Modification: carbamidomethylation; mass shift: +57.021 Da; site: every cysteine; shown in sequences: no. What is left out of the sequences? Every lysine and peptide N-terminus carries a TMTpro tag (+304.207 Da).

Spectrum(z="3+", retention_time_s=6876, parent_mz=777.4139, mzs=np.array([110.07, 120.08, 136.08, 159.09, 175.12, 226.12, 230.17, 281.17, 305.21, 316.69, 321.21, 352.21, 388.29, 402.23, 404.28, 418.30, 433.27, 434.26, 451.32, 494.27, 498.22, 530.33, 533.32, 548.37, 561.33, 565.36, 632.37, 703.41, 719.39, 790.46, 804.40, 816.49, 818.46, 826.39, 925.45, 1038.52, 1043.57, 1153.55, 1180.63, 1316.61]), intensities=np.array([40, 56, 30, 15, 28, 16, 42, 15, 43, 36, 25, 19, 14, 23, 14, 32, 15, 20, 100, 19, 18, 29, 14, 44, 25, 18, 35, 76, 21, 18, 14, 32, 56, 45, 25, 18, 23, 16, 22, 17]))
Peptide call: GAQAAIVVYDITNTDTFAR
Confidence: very high, 99%
Modifications: only the fixed ones; Theoretical neutral mass: 2329.2239 Da; Bond coverage: 10 of 18; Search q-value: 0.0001; Neutral mass: 2329.220 Da; Order not shown by the fragments: G1-A2, I11-D15, T16-A18
Fragment matches: imm F 120.08 | imm Y 136.08 | y(1) 175.12 | cleaved tag 305.21 | b(2) 433.27 | y(4) 494.27 | b(3) 561.33 | b(4) 632.37 | b(5) 703.41 | b(6) 816.49 | y(9) 1038.52 | y(10) 1153.55 | y(11) 1316.61

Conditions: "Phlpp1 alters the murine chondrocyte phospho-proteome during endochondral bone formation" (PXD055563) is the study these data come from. The biological source of the sample is Mus musculus. The sample: material: chondrocytes; extract: total protein (unenriched); fraction: 04. Digestion of the proteins employed trypsin. The instrument in this experiment was Orbitrap Fusion Lumos.